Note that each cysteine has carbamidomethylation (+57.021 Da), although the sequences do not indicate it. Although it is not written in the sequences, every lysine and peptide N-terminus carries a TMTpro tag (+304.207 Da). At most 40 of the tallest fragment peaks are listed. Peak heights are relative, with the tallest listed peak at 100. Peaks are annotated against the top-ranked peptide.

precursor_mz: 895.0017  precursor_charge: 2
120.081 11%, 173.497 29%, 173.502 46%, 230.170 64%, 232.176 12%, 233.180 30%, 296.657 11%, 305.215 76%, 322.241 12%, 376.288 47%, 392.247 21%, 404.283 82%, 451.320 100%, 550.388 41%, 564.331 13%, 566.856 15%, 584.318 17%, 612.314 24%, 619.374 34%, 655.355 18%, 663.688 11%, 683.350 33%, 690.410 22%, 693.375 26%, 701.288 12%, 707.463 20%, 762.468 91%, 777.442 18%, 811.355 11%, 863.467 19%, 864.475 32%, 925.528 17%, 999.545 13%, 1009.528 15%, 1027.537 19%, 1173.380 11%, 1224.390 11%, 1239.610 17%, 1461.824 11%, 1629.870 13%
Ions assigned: y1 451.320; y2 550.388; y4 762.468; y5 925.528; b1 404.283; b3 619.374; b4 690.410; b5 777.442; b6 864.475; b7 1027.537; b9 1239.610; b7-H2O 1009.528; a1 376.288; a7 999.545; intact tag 305.215
Sequence: VSQASSYPDVK
Chance of being right: 99%
Modifications: only the fixed ones; Mass error: -1.5 ppm; Share of listed intensity explained: 56%; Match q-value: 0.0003; Protein: Protein TANC2 (Tanc2, F1LTE0); Residues: 1940-1950; Species: Rattus norvegicus

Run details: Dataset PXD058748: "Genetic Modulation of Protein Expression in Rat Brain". Species: Rattus norvegicus. The proteins were cleaved with trypsin. Setup: Orbitrap Fusion, HCD.